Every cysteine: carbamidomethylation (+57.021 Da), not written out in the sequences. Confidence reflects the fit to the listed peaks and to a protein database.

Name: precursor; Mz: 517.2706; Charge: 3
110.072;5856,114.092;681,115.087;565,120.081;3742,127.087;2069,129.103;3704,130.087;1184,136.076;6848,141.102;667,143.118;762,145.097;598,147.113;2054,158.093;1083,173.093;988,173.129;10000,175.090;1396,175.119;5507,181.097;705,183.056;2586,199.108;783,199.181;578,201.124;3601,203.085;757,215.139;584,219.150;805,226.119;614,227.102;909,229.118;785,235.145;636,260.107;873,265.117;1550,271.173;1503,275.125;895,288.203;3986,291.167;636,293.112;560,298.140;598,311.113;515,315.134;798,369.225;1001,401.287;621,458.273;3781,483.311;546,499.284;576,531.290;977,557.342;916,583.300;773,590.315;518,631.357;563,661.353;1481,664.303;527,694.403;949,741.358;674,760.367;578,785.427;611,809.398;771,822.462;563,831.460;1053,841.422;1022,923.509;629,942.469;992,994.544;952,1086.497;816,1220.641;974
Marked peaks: 175.12 -> y1 +R, 458.27 -> y4 +PSV, 557.34 -> y5 +V, 694.40 -> y6 +H, 822.46 -> y7 +Q, 923.51 -> y8 +T, 994.54 -> y9 +A, 1220.64 -> y11 +PE, 201.12 -> b2 +SL, 158.09 -> y1-17, 173.13 -> a2, 298.14 -> int PEA, 664.30 -> int PEATQH, 110.07 -> Imm-H
Suggested sequence: SLEPEATQHVPSVR
Confidence: confident
Mods: none; Calculated mass: 1548.7896 Da; Matched intensity: 38%; Observed mass: 1548.790 Da; Residues whose order the peaks leave open: S1-L2, P4-E5, P11-V13

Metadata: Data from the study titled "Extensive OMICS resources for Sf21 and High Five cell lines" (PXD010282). Species listed for the study: Spodoptera frugiperda and Trichoplusia ni. Conditions of this sample: strain: Sf21; material: cells; extract: tryptic peptides, high pH reversed-phase prefractionated; method: MaxQuant Andromeda peak list, HCD FTMS. Proteolytic enzyme: trypsin. Fragment m/z values are singly charged equivalents where a charge could be assigned, and as recorded otherwise.